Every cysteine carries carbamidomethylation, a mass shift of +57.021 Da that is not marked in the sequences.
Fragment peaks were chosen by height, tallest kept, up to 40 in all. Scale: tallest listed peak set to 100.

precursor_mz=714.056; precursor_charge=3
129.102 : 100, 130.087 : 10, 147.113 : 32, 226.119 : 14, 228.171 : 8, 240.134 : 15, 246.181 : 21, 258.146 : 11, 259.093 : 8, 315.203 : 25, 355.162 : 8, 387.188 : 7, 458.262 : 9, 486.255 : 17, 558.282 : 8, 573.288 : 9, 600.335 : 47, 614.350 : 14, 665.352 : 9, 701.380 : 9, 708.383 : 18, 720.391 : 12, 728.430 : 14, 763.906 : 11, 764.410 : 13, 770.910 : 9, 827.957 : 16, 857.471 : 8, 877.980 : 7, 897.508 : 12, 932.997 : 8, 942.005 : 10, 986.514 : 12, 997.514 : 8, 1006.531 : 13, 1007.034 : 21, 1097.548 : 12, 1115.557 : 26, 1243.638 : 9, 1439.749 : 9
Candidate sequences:
  KEEVKSPVKEEEKPQEVK	99%
Mods: none; Formula: C93H158N24O33; From protein: Neurofilament heavy polypeptide (NEFH, P12036); Location: 817-834; Order not fixed by the main ion series: P7-V8, P14-E16
Assigned peaks:
129.102 : 100 [y1-H2O], 130.087 : 10 [y1-NH3], 147.113 : 32 [y1], 226.119 : 14 [internal-PQ], 228.171 : 8 [y2-H2O], 240.134 : 15 [b2-H2O], 246.181 : 21 [y2], 258.146 : 11 [b2], 259.093 : 8 [internal-EE], 315.203 : 25 [internal-VKS], 355.162 : 8 [internal-PQE], 387.188 : 7 [b3], 458.262 : 9 [a4], 486.255 : 17 [b4], 558.282 : 8 [y9(2+)], 573.288 : 9 [unknown], 600.335 : 47 [y5], 614.350 : 14 [b5], 665.352 : 9 [unknown], 701.380 : 9 [b6], 708.383 : 18 [precursor-NH3(3+)], 720.391 : 12 [y12(2+)], 728.430 : 14 [y6], 763.906 : 11 [y13(2+)], 764.410 : 13 [y13(2+) 13C], 770.910 : 9 [b13(2+)], 827.957 : 16 [y14(2+)], 857.471 : 8 [y7], 877.980 : 7 [unknown], 897.508 : 12 [b8], 932.997 : 8 [y16-H2O(2+)], 942.005 : 10 [y16(2+)], 986.514 : 12 [y8], 997.514 : 8 [b17(2+)], 1006.531 : 13 [y17(2+)], 1007.034 : 21 [y17(2+) 13C], 1097.548 : 12 [y9-H2O], 1115.557 : 26 [y9], 1243.638 : 9 [unknown], 1439.749 : 9 [unknown]

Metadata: Source species: Homo sapiens. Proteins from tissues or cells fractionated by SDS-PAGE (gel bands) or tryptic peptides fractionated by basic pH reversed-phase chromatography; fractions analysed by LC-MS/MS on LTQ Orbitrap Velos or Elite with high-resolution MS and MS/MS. The proteins underwent trypsin digestion. Fragmentation by HCD.